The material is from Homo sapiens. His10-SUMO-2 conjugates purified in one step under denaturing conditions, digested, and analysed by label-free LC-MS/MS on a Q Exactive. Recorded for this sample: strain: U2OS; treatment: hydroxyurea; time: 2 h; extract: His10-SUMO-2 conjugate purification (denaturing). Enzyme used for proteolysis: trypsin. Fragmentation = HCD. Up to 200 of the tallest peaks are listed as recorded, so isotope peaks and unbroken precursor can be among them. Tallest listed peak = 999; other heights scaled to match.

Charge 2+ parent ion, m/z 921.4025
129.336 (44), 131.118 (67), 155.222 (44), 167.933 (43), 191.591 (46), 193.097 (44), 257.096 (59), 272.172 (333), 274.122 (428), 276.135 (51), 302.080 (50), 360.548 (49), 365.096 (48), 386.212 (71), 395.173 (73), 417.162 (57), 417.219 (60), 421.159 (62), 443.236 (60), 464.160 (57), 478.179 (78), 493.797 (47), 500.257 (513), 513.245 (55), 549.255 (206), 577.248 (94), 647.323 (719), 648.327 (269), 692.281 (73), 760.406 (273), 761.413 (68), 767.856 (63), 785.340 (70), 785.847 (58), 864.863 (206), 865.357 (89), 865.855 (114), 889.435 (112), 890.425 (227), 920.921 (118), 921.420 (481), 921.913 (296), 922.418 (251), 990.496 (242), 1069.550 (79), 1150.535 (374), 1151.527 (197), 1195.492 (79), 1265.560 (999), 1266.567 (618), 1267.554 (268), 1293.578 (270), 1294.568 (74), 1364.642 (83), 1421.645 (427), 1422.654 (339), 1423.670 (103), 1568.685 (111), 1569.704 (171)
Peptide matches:
* LC[Carbamidomethyl]M[Oxidation]GVDC[Carbamidomethyl]TEIFGGNPR: 99%
Modified residues: carbamidomethylation on C2, oxidation on M3 and carbamidomethylation on C7
Chemical formula: C75H120N22O26S3
Monoisotopic mass: 1840.7906 Da
Error: -0.1 ppm
Backbone bonds with an ion: 13 of 15
Source protein: Zinc finger protein 263 (ZNF263, O14978)
Location: 405-420
Protein's organism: Homo sapiens
Ion assignments:
  272.17 y2
  274.12 b2
  365.10 internal C[Carbamidomethyl]M[Oxidation]G
  386.21 y3
  421.16 b3
  443.24 y4
  464.16 internal C[Carbamidomethyl]M[Oxidation]GV
  478.18 b4
  500.26 y5
  513.25 b5-64
  549.26 a5
  577.25 b5
  647.32 y6
  648.33 y6 isotope
  692.28 b6
  760.41 y7
  761.41 y7 isotope
  864.86 y15^2
  865.36 y15^2 isotope
  865.86 y15^2 2nd isotope
  990.50 y9
  1150.54 y10
  1195.49 b10
  1265.56 y11
  1266.57 y11 isotope
  1364.64 y12
  1421.65 y13
  1422.65 y13 isotope
  1423.67 y13 2nd isotope
  1568.69 y14